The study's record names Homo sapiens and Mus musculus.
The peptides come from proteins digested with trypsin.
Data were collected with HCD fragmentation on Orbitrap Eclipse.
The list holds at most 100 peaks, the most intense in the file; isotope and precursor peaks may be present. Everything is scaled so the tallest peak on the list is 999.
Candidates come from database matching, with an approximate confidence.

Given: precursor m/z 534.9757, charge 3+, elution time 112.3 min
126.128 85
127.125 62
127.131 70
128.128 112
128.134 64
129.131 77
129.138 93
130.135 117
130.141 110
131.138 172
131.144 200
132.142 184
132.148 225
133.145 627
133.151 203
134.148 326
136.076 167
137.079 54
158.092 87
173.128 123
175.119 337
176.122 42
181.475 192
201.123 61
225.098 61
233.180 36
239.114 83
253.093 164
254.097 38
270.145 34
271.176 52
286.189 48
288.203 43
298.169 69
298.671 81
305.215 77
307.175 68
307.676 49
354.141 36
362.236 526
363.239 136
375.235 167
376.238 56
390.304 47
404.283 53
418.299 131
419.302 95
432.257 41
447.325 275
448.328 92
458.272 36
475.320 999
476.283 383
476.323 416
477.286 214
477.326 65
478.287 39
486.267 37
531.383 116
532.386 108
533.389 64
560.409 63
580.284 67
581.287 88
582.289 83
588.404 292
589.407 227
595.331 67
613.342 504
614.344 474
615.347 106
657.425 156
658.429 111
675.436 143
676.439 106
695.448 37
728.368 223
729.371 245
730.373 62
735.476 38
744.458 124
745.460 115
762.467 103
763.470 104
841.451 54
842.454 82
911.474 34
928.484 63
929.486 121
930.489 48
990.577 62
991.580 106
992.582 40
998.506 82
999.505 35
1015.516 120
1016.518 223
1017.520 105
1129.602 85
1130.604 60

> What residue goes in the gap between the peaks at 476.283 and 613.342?
Taking the difference yields 137.059, in agreement with histidine (H), residue mass 137.059.

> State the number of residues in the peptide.
12 amino acid residues.

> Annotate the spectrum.
reporter ion	126.128
reporter ion	127.125
reporter ion	127.131
reporter ion	128.128
reporter ion	128.134
reporter ion	129.131
reporter ion	129.138
reporter ion	130.135
reporter ion	130.141
reporter ion	131.138
reporter ion	131.144
reporter ion	132.142
reporter ion	132.148
reporter ion	133.145
reporter ion	133.151
reporter ion	134.148
y1-NH3	158.092
int. LS-CO	173.128
y1	175.119
y1 isotope	176.122
int. LS	201.123
int. DH-CO	225.098
int. HT	239.114
int. DH	253.093
int. DH isotope	254.097
y2-NH3	271.176
y2	288.203
y5-H2O++	298.169
intact tag	305.215
y5++	307.175
y5++ isotope	307.676
int. DHT	354.141
b1	362.236
b1 isotope	363.239
y3	375.235
y3 isotope	376.238
a2	447.325
a2 isotope	448.328
y4-H2O	458.272
b2	475.320
y4	476.283
b2 isotope	476.323
y4 isotope	477.286
b2 2nd isotope	477.326
y4 2nd isotope	478.287
a3	560.409
b3	588.404
b3 isotope	589.407
y5-H2O	595.331
y5	613.342
b4-H2O	657.425
b4-H2O isotope	658.429
b4	675.436
b4 isotope	676.439
y6	728.368
b5-H2O	744.458
b5-H2O isotope	745.460
b5	762.467
y7	841.451
y8	928.484
b7	990.577
y9	1015.516

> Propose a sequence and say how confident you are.
[TMTpro]-GLLSSLDHTSIR
Confidence: 99%

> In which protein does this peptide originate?
Cytochrome c1, heme protein, mitochondrial (CYC1, P08574, Homo sapiens), residues 100 to 111; number of other genes with the same peptide: 1.

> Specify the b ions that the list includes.
b1, b2, b3, b4, b5 and b7.

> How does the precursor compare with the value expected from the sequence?
The theoretical value, m/z 534.9760, yields a relative error of -0.6 ppm.